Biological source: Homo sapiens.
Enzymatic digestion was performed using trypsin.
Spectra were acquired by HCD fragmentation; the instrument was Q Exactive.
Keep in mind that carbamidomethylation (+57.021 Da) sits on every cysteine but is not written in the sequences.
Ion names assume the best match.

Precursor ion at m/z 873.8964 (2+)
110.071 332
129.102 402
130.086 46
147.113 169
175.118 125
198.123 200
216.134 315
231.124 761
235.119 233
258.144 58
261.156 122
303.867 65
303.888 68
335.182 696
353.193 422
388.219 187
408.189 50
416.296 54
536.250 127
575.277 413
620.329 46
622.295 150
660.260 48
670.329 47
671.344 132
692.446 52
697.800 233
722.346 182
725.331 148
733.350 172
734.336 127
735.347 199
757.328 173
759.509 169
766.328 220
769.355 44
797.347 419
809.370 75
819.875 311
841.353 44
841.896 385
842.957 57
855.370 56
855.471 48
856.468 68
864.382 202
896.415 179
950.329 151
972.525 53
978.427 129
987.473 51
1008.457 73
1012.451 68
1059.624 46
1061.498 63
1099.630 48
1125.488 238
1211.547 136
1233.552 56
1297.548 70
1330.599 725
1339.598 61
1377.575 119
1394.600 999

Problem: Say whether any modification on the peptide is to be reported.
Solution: Yes, as follows: oxidation on M15.

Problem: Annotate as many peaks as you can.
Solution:
ion	m/z
y1 +K	147.11
y2 +N	261.16
y3 +M[+15.9949]	408.19
y5 +GA	536.25
y7 +AQ	735.35
y10 +GAD	978.43
y11 +F	1125.49
y13 +GD	1297.55
y14 +P	1394.60
y14++	697.80
y15++ +H	766.33
b2 +SK	216.13
b3 +H	353.19
b6 +PGD	622.30
b7 +F	769.36
b10 +GAD	1012.45
b12 +AQ	1211.55
b14 +GA	1339.60
y1-H2O	129.10
y1-NH3	130.09
y7-CH4SO	671.34
y11-CH4SO	1061.50
y13-CH4SO	1233.55
y14-CH4SO	1330.60
y14-NH3	1377.58
y15-CH4SO++	734.34
y15-H2O++	757.33
b2-H2O	198.12
b3-H2O	335.18
b8-NH3	809.37
parent-CH4SO++	841.90
internal-HP	235.12
immonium H	110.07

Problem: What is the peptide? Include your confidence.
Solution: SKHPGDFGADAQGAM[+15.9949]NK (0.99)

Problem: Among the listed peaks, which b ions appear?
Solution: b2, b3, b6, b7, b10, b12 and b14.

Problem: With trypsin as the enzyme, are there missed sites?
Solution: 1 found, after K2.

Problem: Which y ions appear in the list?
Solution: y1, y2, y3, y5, y7, y10, y11, y13, y14 and y15.